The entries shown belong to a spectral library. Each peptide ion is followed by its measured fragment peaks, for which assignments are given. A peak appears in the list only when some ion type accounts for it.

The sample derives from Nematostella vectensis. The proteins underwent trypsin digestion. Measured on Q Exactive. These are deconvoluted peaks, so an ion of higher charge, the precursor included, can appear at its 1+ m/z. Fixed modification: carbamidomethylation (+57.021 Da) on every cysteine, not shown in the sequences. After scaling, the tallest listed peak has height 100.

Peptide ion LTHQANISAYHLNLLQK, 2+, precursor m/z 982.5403
147.112=7.0 = y1
228.134=10.1 = internal NI
257.161=12.1 = y2-H2O
258.145=21.9 = y2-NH3
266.125=41.5 = internal HQ
275.172=11.3 = y2
334.187=24.6 = b3-H2O
352.199=43.6 = b3
388.255=29.7 = y3
478.272=6.9 = internal HLNL
480.259=52.1 = b4
501.336=12.3 = y4
551.292=26.9 = b5
615.381=44.8 = y5
665.335=45.3 = b6
728.467=10.5 = y6
778.418=40.2 = b7
865.515=40.2 = y7
1186.652=75.7 = y10
1299.752=9.2 = y11
1413.780=31.2 = y12
1463.731=37.0 = b13
1484.814=39.5 = y13
1548.822=17.4 = a14
1576.815=36.4 = b14
1595.867=9.4 = y14-NH3
1749.932=100.0 = y15
Reliability: almost certain

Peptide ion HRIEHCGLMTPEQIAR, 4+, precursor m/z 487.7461
158.092=4.7 = y1-NH3
175.119=20.9 = y1
199.108=9.7 = internal TP
227.103=12.4 = internal PE
229.129=2.3 = y2-NH3
246.156=14.3 = y2
294.166=5.2 = b2
337.178=2.7 = b5 2+
355.160=5.3 = internal PEQ
359.240=26.7 = y3
412.530=5.4 = b10 3+
469.288=2.5 = y4-H2O
470.271=9.6 = y4-NH3
536.293=6.4 = b4
598.331=13.0 = y5-H2O
616.339=22.1 = y5
673.350=9.7 = b5
696.369=7.7 = y6-NH3
713.393=55.7 = y6
833.382=11.1 = b6
890.404=81.0 = b7
975.493=100.0 = a8
1003.489=96.4 = b8
1134.531=31.6 = b9
1217.564=65.1 = b10-H2O
1235.575=12.7 = b10
Reliability: almost certain

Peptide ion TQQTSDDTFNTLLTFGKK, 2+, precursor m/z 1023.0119
147.113=10.8 = y1
186.123=15.5 = internal GK
202.118=7.2 = a2
212.103=16.6 = b2-H2O
213.087=11.6 = b2-NH3
230.113=100.0 = b2
275.207=5.8 = y2
332.229=28.2 = y3
340.160=5.6 = b3-H2O
341.145=11.0 = b3-NH3
358.172=34.1 = b3
432.173=6.7 = internal QTSD
441.210=5.5 = b4-H2O
459.220=14.4 = b4
479.297=35.9 = y4
528.241=5.7 = b5-H2O
580.345=67.4 = y5
693.430=43.2 = y6
776.305=5.8 = b7
806.513=18.2 = y7
844.430=6.6 = y15 2+
907.559=13.3 = y8
1168.675=32.1 = y10
1269.725=39.6 = y11
1384.749=22.2 = y12
1499.772=37.0 = y13
1568.793=11.0 = y14-H2O
1586.806=85.2 = y14
1669.830=10.2 = y15-H2O
1687.852=74.1 = y15
1797.890=85.8 = y16-H2O
1815.909=21.9 = y16
1925.969=14.0 = y17-H2O
Reliability: almost certain